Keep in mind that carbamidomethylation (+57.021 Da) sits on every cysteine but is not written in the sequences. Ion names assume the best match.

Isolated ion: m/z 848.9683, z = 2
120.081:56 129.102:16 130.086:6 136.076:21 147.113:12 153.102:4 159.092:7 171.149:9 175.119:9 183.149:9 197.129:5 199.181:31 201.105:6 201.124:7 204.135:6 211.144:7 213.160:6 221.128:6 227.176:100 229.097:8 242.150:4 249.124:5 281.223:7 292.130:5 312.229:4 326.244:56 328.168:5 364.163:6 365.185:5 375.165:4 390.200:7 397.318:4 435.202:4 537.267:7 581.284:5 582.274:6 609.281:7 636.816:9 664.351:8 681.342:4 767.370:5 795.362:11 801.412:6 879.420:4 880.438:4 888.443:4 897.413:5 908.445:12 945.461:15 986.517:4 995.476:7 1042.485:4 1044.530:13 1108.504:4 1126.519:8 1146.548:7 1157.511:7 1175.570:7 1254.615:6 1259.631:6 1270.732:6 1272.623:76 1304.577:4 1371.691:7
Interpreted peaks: 129.102: y1-H2O, 130.086: y1-NH3, 147.113: y1, 159.092: imm(W), 197.129: internal VP, 199.181: a2, 201.124: internal LS, 213.160: internal LV, 227.176: b2, 312.229: internal LVV, 326.244: b3, 328.168: internal VPM, 365.185: y3, 609.281: internal PMVGSH, 636.816: y11++, 664.351: y5, 801.412: y6, 888.443: y7, 945.461: y8, 1044.530: y9, 1175.570: y10, 1254.615: y11-H2O, 1272.623: y11, 1371.691: y12
Best match: LLVVPMVGSHWLSMK (confidence 0.99)
Mods: none; Monoisotopic mass: 1695.9204 Da; Precursor error: +0.9 ppm; Cleavages seen: 11 of 14; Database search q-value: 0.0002; Order not shown by the fragments: W11-L12, S13-M14
Likely interfering peptide: SGFTFDYDNLFGEGK, 2+, precursor 848.88. Ions: 204.135: y2, 292.130: b3, 390.200: y4, 537.267: y5, 879.420: y8, 1042.485: y9, 1157.511: y10, 1304.577: y11

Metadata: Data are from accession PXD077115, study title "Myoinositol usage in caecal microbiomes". Sample source (organism): Gallus gallus. Conditions of this sample: material: enrichment culture cell pellet from caecal digesta; treatment: 13C-labelled myo-inositol, 1 mM; dose: 1 mM; time: 8 hour incubation; medium: anaerobic minimal medium, 39 °C. The proteins were cleaved with trypsin. Instrument: Q Exactive HF (fragmentation by HCD).